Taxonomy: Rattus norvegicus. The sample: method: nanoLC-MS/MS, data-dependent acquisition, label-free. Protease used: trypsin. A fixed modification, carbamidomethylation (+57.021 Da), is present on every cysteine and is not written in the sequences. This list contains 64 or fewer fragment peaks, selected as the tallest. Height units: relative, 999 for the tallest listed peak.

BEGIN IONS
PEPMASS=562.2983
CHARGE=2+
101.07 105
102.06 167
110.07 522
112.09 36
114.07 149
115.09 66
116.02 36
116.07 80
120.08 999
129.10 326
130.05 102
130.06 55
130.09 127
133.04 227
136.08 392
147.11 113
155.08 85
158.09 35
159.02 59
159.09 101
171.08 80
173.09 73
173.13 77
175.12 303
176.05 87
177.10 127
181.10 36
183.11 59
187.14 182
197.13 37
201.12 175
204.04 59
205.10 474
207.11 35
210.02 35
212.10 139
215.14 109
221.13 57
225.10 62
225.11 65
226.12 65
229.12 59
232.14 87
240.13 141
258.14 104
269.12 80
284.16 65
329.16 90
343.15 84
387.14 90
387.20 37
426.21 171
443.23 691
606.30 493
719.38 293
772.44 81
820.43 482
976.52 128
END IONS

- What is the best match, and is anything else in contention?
  FGVTLYPNGR [almost certain, 99%]

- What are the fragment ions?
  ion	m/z
immonium F	120.08
y4	443.23
y5	606.30
y7	820.43
b2	205.10
immonium Y	136.08
y1	175.12
y6	719.38
internal TL-CO	187.14
internal VT	201.12
y4-NH3	426.21
internal GVT-H2O	240.13
internal PN	212.10
y9	976.52
a2	177.10
internal TL	215.14
internal GVT	258.14
y3-NH3	329.16
y2	232.14
internal PNG	269.12
internal VT-CO	173.13
internal VT-H2O	183.11
b4-H2O	387.20
internal TL-H2O	197.13
immonium R-NH3	112.09
y1-NH3	158.09

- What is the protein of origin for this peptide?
  Meprin A subunit alpha (Mep1a, Q64230), residues 468 to 477.